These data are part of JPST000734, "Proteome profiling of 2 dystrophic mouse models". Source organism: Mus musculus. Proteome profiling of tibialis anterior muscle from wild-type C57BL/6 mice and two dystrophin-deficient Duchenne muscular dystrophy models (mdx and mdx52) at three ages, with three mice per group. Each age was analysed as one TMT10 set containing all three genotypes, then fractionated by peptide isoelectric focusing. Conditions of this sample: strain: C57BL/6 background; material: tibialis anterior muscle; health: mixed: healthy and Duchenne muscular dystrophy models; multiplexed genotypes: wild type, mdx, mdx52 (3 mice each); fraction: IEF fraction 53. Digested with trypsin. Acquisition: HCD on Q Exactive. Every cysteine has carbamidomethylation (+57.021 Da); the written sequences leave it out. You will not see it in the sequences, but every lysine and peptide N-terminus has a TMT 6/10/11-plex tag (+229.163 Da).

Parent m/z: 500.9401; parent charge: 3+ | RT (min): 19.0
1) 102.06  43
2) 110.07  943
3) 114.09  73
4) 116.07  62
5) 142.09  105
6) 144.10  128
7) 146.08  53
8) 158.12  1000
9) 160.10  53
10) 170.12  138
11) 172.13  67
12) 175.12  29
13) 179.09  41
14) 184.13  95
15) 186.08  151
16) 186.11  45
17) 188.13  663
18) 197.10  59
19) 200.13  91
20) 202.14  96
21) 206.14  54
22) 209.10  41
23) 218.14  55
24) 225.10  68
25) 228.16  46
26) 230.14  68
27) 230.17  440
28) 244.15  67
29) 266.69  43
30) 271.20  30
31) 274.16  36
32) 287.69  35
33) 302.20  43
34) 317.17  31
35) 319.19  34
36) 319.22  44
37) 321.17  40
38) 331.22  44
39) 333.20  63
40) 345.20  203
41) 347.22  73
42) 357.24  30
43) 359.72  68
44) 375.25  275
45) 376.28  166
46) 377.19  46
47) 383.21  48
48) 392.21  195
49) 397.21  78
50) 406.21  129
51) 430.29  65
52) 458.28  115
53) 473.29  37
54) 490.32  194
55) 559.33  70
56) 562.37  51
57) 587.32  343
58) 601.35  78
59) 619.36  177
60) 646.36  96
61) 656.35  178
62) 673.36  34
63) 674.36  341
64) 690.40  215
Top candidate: DIESHAENK
How sure: 0.99
Error: -0.1 ppm; Share of listed intensity explained: 46%; Backbone bonds with an ion: 8 of 8; Protein match: Chromatin-remodeling ATPase INO80 (Ino80, Q6ZPV2); Location: 718-726; Precursor neutral mass: 1499.798 Da; Residues the ladder does not order: none
Explained peaks:
110.07 Imm-H
230.17 cleaved tag
587.32 b3
674.36 b4
690.40 y4
345.20 b1
490.32 y2
656.35 b4-H2O
619.36 y3
376.28 y1
406.21 b5^2+
458.28 b2
646.36 a4
601.35 y3-H2O
397.21 b5-H2O^2+
559.33 a3
430.29 a2
102.06 Imm-E
473.29 y2-NH3